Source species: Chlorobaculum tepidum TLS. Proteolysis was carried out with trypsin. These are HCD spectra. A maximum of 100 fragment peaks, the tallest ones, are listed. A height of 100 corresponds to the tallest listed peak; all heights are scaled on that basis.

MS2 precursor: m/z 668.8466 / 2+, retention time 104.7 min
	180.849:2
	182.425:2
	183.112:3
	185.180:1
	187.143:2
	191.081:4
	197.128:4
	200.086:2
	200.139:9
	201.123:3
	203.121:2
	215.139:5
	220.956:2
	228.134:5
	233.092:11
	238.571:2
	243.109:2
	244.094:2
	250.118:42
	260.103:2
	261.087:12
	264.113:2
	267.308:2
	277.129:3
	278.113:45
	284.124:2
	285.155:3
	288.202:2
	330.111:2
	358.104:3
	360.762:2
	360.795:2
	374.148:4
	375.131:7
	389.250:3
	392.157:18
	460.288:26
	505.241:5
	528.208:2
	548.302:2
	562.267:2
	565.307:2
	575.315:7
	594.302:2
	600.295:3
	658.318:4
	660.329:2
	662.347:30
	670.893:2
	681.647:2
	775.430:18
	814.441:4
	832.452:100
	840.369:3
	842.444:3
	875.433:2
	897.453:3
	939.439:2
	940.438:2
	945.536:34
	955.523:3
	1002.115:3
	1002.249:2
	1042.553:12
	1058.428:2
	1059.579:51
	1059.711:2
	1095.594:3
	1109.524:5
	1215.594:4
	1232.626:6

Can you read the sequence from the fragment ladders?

Given a precursor m/z of 668.8466 and a charge of 2+, the neutral mass equals 1335.679 Da.

From a start of water plus a proton (19.018), the y ions read from the C-terminal end:
y2 288.202: +269.184 = a gap (could be L/I + R, in either order)
y3 389.250: +101.048 = T
y4 460.288: +71.038 = A
y5 575.315: +115.027 = D
y6 662.347: +87.032 = S
y7 775.430: +113.083 = L/I
y8 832.452: +57.022 = G
y9 945.536: +113.084 = L/I
y10 1059.579: +114.043 = N
Step from the final y ion to the whole peptide (MH+): 277.11 = a gap (could be N + Y, in either order)

b ladder, starting at 1.007 for a proton, read from the N-terminus:
b2 278.113: +277.106 = a gap (could be N + Y, in either order)
b3 392.157: +114.044 = N
b4 505.241: +113.084 = L/I
b5 562.267: +57.026 = G

These steps get as far as [277.106]NLGLSDAT[269.184], leaving the gaps open. Any L could be I.

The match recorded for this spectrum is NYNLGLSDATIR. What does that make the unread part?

- NY: calculated 277.106, observed 277.106
- IR: calculated 269.185, observed 269.184
Peptide mass: 1335.678 Da (calculated).

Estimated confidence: 99%
Labelled peaks: LS-18 internal at 183.11, TI-28 internal at 187.14, TI-18 internal at 197.13, NL-28 internal at 200.14, LS internal at 201.12, TI internal at 215.14, NL internal at 228.13, a2 at 250.12, b2-18 at 260.10, b2-17 at 261.09, b2 at 278.11, NLG internal at 285.16, y2 at 288.20, b3-18 at 374.15, b3-17 at 375.13, y3 at 389.25, b3 at 392.16, y4 at 460.29, b4 at 505.24, b5 at 562.27, y5 at 575.32, b6-17 at 658.32, parent-17^2+ at 660.33, y6 at 662.35, y7 at 775.43, y8-18 at 814.44, y8 at 832.45, y9 at 945.54, y10-17 at 1042.55, y10 at 1059.58